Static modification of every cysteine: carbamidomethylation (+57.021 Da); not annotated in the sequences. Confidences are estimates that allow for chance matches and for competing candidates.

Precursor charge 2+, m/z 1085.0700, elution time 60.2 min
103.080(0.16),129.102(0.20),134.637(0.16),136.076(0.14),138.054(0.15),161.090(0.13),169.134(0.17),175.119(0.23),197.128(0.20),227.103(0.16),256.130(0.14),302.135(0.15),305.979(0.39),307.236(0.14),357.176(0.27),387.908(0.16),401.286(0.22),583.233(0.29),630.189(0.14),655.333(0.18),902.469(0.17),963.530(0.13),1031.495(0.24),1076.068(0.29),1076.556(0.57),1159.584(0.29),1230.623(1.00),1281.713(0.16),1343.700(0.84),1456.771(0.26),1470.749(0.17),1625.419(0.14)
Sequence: QDLQDLLIAKEEQEDLLR (firm)
Modifications: none
Mass error: -3.2 ppm
Explained intensity: 57%
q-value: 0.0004
Peak labels: 175.119 (y1) | 357.176 (b3) | 401.286 (y3) | 583.233 (b5-NH3) | 902.469 (y7) | 963.530 (y16²⁺) | 1031.495 (y8) | 1076.068 (prec-H2O²⁺) | 1076.556 (prec-NH3²⁺) | 1159.584 (y9) | 1230.623 (y10) | 1343.700 (y11)

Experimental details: Sample from Homo sapiens. The peptides result from digestion with trypsin. Instrument of acquisition: Q Exactive HF.